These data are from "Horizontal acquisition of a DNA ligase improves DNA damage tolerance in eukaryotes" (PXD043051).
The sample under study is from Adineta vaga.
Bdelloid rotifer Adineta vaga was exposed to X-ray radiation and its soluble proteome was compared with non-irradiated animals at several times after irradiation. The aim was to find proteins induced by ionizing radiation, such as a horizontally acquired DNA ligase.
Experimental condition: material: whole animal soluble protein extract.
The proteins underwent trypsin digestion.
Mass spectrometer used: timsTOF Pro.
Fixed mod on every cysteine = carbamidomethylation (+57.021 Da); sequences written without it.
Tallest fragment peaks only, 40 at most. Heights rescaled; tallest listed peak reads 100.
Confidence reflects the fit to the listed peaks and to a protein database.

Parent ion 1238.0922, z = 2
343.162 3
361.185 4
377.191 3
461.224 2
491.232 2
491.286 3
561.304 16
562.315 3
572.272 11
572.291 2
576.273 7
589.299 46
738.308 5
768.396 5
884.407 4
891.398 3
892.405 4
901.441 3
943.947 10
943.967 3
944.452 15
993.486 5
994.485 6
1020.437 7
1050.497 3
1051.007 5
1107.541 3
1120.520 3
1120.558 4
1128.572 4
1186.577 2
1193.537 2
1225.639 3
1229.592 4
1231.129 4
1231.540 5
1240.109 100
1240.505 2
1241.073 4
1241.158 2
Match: FDLNVPNTNIIDVEWETNGER
Posterior probability: 90%
PTMs: none
Molecular formula: C108H163N29O38
Theoretical neutral mass: 2474.1714 Da
Mass error: -0.6 ppm
Bonds covered: 9 of 20
Source protein: EIPR1-like beta-propeller domain-containing protein (EDS130_LOCUS16555, A0A814J2W6)
Observed mass: 2474.170 Da
Order not shown by the fragments: F1-L3, P6-T8, N9-I10, I11-V13, W15-E16, T17-N18, G19-R21
Peak labels: 361.19 -> y3, 576.27 -> y5, 891.40 -> y7, 1020.44 -> y8, 943.95 -> y16++, 993.49 -> y17++, 1050.50 -> y18++, 589.30 -> b5, 901.44 -> b8, 1128.57 -> b10, 572.27 -> b5-NH3, 884.41 -> b8-NH3, 561.30 -> a5, 1229.59 -> prec-NH3++, 343.16 -> internal DLN, 944.45 -> y16++ M+1, 1051.01 -> y18++ M+1